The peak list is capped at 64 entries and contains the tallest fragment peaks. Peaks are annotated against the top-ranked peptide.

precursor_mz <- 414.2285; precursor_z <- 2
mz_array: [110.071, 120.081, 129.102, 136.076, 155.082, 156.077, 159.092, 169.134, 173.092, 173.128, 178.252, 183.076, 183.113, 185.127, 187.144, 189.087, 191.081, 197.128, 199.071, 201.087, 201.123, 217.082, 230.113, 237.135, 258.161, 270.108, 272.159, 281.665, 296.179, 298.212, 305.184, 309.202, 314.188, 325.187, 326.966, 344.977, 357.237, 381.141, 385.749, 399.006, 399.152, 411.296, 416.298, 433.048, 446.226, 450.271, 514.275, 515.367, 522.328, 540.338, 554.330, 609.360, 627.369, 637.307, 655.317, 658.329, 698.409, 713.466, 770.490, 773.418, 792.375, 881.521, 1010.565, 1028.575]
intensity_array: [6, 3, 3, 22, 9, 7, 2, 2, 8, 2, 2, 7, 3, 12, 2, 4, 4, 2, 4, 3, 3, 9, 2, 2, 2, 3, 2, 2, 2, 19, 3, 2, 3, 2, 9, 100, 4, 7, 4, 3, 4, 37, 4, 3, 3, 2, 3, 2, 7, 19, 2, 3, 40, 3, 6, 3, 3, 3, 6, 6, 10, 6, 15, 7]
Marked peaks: 185.127 (y1+) | 298.212 (y2+) | 411.296 (y3+) | 540.338 (y4+) | 627.369 (y5+) | 314.188 (y5++) | 698.409 (y6+) | 201.087 (b2+) | 522.328 (y4-H2O+) | 609.360 (y5-H2O+) | 305.184 (y5-H2O++) | 183.076 (b2-H2O+) | 270.108 (b3-H2O+) | 399.152 (b4-H2O+) | 173.092 (a2+)
Suggested sequence: EASELLR[Label:13C(6)15N(4)] 99%
Elemental formula: C28[13C]6H60N6[15N]4O13 | Calculated monoisotopic mass: 826.4424 Da | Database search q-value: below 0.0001 | Precursor neutral mass: 826.442 Da | Stretches of unproven order: none

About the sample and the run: Sample from Homo sapiens. Sample conditions: strain: Jurkat T cells with heavy-labelled Raji B cells; material: PD-1-OST affinity-purified complexes from cell lysate; extract: Strep-Tactin affinity purification. Proteins were subjected to digestion with trypsin. MS used: Orbitrap Fusion Lumos. These are deconvoluted peaks, so an ion of higher charge, the precursor included, can appear at its 1+ m/z.